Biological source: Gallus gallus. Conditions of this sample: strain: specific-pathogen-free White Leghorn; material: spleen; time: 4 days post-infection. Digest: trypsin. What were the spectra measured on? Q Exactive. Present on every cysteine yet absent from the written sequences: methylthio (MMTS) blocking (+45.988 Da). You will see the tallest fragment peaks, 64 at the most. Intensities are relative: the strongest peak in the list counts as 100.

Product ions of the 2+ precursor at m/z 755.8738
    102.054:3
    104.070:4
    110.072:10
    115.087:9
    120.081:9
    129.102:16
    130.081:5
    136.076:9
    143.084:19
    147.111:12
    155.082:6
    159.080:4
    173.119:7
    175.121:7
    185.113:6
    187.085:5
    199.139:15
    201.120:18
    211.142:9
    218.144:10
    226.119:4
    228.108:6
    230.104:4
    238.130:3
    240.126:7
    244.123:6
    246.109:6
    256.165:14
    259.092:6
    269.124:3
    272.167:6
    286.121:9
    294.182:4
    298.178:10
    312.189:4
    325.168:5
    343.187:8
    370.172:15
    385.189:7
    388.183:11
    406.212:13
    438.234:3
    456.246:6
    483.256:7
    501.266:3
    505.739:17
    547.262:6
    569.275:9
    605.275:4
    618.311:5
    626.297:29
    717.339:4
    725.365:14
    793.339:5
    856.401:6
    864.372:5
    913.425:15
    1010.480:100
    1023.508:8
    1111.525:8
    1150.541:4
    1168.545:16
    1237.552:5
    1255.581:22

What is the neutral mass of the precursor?
1509.733 Da; that is (m/z − 1.00728) times 2.

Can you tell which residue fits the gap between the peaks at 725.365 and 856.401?
The interval measures 131.036 and matches methionine (M), residue mass 131.040.

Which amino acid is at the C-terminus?
K, lysine.

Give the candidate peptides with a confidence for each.
AALSGTPGMVGYGMAK 99%

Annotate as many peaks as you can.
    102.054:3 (n/a)
    104.070:4 (n/a)
    110.072:10 (n/a)
    115.087:9 (a2)
    120.081:9 (n/a)
    129.102:16 (y1-H2O)
    130.081:5 (n/a)
    136.076:9 (imm(Y))
    143.084:19 (b2)
    147.111:12 (y1)
    155.082:6 (internal PG)
    159.080:4 (n/a)
    173.119:7 (n/a)
    175.121:7 (n/a)
    185.113:6 (n/a)
    187.085:5 (n/a)
    199.139:15 (n/a)
    201.120:18 (y2-NH3)
    211.142:9 (n/a)
    218.144:10 (n/a)
    226.119:4 (n/a)
    228.108:6 (n/a)
    230.104:4 (n/a)
    238.130:3 (n/a)
    240.126:7 (n/a)
    244.123:6 (n/a)
    246.109:6 (internal SGT)
    256.165:14 (b3)
    259.092:6 (n/a)
    269.124:3 (n/a)
    272.167:6 (n/a)
    286.121:9 (internal PGM)
    294.182:4 (n/a)
    298.178:10 (n/a)
    312.189:4 (n/a)
    325.168:5 (n/a)
    343.187:8 (n/a)
    370.172:15 (n/a)
    385.189:7 (internal PGMV)
    388.183:11 (n/a)
    406.212:13 (y4)
    438.234:3 (n/a)
    456.246:6 (n/a)
    483.256:7 (b6-H2O)
    501.266:3 (b6)
    505.739:17 (y10²⁺)
    547.262:6 (y11-H2O²⁺)
    569.275:9 (y5)
    605.275:4 (internal PGMVGY)
    618.311:5 (n/a)
    626.297:29 (y6)
    717.339:4 (n/a)
    725.365:14 (y7)
    793.339:5 (n/a)
    856.401:6 (y8)
    864.372:5 (n/a)
    913.425:15 (y9)
    1010.480:100 (y10)
    1023.508:8 (n/a)
    1111.525:8 (y11)
    1150.541:4 (y12-H2O)
    1168.545:16 (y12)
    1237.552:5 (n/a)
    1255.581:22 (y13)

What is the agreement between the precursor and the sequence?
m/z calculated: 755.8733. Resulting error: +0.7 ppm.

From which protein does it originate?
Dihydropteridine reductase (QDPR, A0A8V0Y9C4), residues 133 to 148.